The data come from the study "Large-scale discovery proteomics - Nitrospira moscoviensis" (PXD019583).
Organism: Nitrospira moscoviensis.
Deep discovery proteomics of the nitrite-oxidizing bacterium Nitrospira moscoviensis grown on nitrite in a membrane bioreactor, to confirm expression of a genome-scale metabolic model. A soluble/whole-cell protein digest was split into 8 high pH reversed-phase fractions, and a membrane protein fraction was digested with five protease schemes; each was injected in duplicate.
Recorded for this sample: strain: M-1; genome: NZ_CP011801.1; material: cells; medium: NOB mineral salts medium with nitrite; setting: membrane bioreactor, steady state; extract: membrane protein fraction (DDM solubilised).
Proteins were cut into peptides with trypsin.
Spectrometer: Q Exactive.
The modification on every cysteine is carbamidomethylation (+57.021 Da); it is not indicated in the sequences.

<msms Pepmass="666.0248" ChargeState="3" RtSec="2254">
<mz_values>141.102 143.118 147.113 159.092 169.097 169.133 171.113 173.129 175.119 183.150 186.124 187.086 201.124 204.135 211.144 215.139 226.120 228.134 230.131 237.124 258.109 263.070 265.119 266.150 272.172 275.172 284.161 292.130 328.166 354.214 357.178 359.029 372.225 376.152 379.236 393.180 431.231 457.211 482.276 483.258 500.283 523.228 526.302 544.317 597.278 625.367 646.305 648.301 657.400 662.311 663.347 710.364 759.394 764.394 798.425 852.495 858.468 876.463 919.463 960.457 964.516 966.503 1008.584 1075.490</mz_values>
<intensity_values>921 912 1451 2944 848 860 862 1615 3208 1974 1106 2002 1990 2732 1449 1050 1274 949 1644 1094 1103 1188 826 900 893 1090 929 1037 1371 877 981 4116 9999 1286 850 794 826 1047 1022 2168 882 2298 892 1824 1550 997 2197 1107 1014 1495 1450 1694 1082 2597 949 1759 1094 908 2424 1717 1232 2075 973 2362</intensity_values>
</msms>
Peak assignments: y1+ 147.113; y2+ 204.135; y3+ 275.172; y4+ 372.225; y5+ 500.283; y6+ 663.347; y7+ 764.394; y9+ 964.516; b2+ 211.144; b5+ 544.317; b6+ 657.400; b8+ 919.463; y2-H2O+ 186.124; y4-H2O+ 354.214; y5-NH3+ 483.258; b4-H2O+ 379.236; b5-H2O+ 526.302; a2+ 183.150; internal PAG 226.120; internal PSV-H2O 266.150; internal PSV 284.161; internal LM(+15.99)D 376.152; internal TYQ 393.180; internal PSVF 431.231
Peptide: LPSVFLM(+15.99)DLSLTYQPAGK - near certain, 99%
Monoisotopic mass: 1995.0387 Da | Error: +6.9 ppm | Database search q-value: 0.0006